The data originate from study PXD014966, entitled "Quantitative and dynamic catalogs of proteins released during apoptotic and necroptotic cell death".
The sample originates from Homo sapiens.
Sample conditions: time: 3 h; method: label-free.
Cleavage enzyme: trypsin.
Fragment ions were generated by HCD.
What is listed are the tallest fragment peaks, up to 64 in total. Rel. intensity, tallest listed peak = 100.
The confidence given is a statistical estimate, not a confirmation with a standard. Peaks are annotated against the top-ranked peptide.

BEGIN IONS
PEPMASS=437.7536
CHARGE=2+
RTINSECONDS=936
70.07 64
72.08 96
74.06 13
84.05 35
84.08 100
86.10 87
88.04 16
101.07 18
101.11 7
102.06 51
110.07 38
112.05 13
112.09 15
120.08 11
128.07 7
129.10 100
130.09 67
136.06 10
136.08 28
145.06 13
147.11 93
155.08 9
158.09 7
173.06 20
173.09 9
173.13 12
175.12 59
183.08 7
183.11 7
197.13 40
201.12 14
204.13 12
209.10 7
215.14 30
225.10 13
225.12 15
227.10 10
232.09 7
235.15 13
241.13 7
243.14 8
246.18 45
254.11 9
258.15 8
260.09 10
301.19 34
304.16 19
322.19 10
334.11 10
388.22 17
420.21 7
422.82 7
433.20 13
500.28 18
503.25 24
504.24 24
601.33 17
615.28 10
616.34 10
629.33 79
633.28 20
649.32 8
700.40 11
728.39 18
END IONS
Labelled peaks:
- 147.11: y1 +K
- 246.18: y2 +V
- 258.15: b2 +TR
- 500.28: b4 +LE
- 629.33: b5 +E
- 728.39: b6 +V
- 129.10: y1-H2O
- 130.09: y1-NH3
- 241.13: b2-NH3
- 74.06: a1
- 601.33: a5
- 700.40: a6
- 72.08: imm(V)
- 84.05: imm(E-H2O)
- 84.08: imm(K-NH3)
- 86.10: imm(L/I)
- 101.11: imm(K)
- 102.06: imm(E)
- 112.09: imm(R-NH3)
ID: TRLEEVK
Match confidence: very likely, 90%
Lower-ranked matches: n/a
Mods: none; Chemical formula: C37H67N11O13; Monoisotopic mass: 873.4920 Da; Precursor error: +0.8 ppm; Cleavages seen: 4 of 6; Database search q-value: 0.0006; Precursor neutral mass: 873.493 Da; Order not fixed by the main ion series: T1-R2, L3-E4